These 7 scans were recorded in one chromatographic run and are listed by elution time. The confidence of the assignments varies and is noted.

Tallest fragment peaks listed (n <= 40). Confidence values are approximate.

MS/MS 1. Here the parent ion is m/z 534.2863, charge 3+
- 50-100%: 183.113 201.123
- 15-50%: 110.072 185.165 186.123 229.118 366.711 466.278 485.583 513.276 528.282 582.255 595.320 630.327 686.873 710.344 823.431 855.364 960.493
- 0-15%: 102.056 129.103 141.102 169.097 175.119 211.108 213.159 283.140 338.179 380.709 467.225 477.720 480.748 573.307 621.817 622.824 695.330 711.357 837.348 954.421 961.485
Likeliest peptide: EVLNK(cam)HIDEYRK, 75%
Precursor neutral mass: 1599.837 Da
Peak assignments: [(466.278, "y3"), (595.320, "y4"), (710.344, "y5"), (823.431, "y6"), (960.493, "y7"), (480.748, "y7++"), (573.307, "y8++"), (630.327, "y9++"), (686.873, "y10++"), (229.118, "b2"), (129.103, "y1-H2O"), (621.817, "y9-NH3++"), (211.108, "b2-H2O"), (380.709, "b6-H2O++"), (102.056, "a1"), (201.123, "a2"), (528.282, "precursor-H2O+++"), (185.165, "internal VL-CO"), (213.159, "internal VL"), (110.072, "H immonium")]

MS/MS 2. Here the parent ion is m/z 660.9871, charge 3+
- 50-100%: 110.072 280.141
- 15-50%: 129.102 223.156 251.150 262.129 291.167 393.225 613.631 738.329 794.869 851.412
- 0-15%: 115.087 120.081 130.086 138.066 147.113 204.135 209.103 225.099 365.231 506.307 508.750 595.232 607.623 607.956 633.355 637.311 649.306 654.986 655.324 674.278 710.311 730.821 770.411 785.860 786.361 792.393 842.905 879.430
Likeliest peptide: unidentified
Precursor neutral mass: 1979.939 Da

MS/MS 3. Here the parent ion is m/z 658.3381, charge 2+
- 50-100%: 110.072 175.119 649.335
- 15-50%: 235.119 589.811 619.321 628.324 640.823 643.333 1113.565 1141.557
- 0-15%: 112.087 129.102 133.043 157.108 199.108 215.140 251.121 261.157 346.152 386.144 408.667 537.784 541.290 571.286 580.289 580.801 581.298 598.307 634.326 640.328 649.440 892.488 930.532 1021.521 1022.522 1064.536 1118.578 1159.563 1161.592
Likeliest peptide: HPESSQQVILR + a sodium ion in place of a proton (+21.982 Da) (site open), 90%
Precursor neutral mass: 1314.662 Da
Peak assignments: [(175.119, "y1"), (930.532, "y8"), (541.290, "y9++"), (589.811, "y10++"), (235.119, "b2"), (386.144, "b3"), (408.667, "b7++"), (1141.557, "b10"), (571.286, "b10++"), (157.108, "y1-H2O"), (1064.536, "y9-NH3"), (1161.592, "y10-NH3"), (580.801, "y10-H2O++"), (581.298, "y10-NH3++"), (1113.565, "a10"), (649.335, "precursor-H2O++"), (110.072, "H immonium"), (112.087, "R-NH3 immonium")]

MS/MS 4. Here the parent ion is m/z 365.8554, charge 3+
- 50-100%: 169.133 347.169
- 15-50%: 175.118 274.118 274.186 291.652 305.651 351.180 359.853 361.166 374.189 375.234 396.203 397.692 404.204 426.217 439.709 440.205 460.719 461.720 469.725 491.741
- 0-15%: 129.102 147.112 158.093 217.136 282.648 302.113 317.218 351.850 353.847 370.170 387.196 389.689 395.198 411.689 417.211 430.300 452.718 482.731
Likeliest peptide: LMPIVETVR + a calcium ion in place of two protons (+37.947 Da) (site open), 90%
Organism: Salmo salar; Precursor neutral mass: 1094.544 Da
Peak assignments: [(175.118, "y1"), (274.186, "y2"), (375.234, "y3"), (426.217, "y7++"), (491.741, "y8++"), (158.093, "y1-NH3"), (417.211, "y7-H2O++"), (482.731, "y8-H2O++"), (217.136, "a2"), (359.853, "precursor-H2O+++")]

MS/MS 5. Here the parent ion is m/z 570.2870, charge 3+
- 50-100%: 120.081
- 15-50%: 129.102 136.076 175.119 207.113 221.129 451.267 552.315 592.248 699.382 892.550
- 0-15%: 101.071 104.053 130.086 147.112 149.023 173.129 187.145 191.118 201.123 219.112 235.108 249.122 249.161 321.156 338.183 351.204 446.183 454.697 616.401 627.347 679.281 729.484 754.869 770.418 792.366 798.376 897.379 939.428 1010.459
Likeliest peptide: LSPH(cam)NADFAFTLYR, 65%; or LSPHNAD(cam)FAFTLYR, 5%
The fragments leave the site open.
Precursor neutral mass: 1707.839 Da
Peak assignments (first sequence): [(175.119, "y1"), (338.183, "y2"), (451.267, "y3"), (552.315, "y4"), (699.382, "y5"), (770.418, "y6"), (754.869, "y12++"), (798.376, "y13++"), (201.123, "b2"), (792.366, "b7"), (939.428, "b8"), (1010.459, "b9"), (321.156, "y2-NH3"), (173.129, "a2"), (191.118, "internal FA-CO"), (219.112, "internal FA"), (221.129, "internal FT-CO"), (249.122, "internal FT"), (592.248, "internal PH(cam)NAD"), (120.081, "F immonium"), (136.076, "Y immonium")]

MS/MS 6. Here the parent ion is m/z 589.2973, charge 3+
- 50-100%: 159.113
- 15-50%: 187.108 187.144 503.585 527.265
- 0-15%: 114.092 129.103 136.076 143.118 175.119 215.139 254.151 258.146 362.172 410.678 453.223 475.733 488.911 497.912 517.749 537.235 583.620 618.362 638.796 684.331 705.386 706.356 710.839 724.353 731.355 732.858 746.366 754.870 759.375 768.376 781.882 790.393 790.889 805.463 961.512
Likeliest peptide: SVAPLAENLQSQLTTR with a calcium ion in place of two protons (+37.947 Da) (unlocalised), 40%
Precursor neutral mass: 1764.870 Da
Peak assignments: [(175.119, "y1"), (618.362, "y5"), (705.386, "y6"), (706.356, "y12++"), (754.870, "y13++"), (503.585, "y13+++"), (790.393, "y14++"), (527.265, "y14+++"), (187.108, "b2"), (258.146, "b3"), (746.366, "y13-NH3++"), (781.882, "y14-NH3++"), (159.113, "a2"), (583.620, "precursor-NH3+++"), (187.144, "internal LT-CO"), (215.139, "internal LT"), (790.889, "y14++ M+1")]

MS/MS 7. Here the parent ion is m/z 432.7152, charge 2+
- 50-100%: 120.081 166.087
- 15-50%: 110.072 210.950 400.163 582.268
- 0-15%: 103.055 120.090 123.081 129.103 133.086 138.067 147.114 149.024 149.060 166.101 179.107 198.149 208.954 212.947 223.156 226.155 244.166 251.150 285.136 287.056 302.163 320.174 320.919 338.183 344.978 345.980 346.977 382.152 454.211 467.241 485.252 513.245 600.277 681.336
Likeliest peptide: DFHISVF, 95%
Modifications: none; Chemical formula: C42H57N9O11; Calculated monoisotopic mass: 863.4178 Da; Explained intensity: 74%; Bond coverage: 4 of 6; Organism: Salmo salar; Precursor neutral mass: 863.416 Da; Order taken from the database: D1-H3
Peak assignments: [(166.087, "y1"), (400.163, "b3"), (513.245, "b4"), (600.277, "b5"), (382.152, "b3-H2O"), (582.268, "b5-H2O"), (681.336, "b6-H2O"), (485.252, "a4"), (223.156, "internal HI-CO"), (251.150, "internal HI"), (285.136, "internal FH"), (320.174, "internal HIS-H2O"), (338.183, "internal HIS"), (110.072, "H immonium"), (120.081, "F immonium")]

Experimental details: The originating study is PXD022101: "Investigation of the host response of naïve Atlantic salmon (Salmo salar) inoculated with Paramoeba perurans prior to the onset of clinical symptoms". The sample originates from Salmo salar. The sample: material: blood serum. Cleavage enzyme: trypsin. How were the spectra acquired? On Q Exactive, using HCD.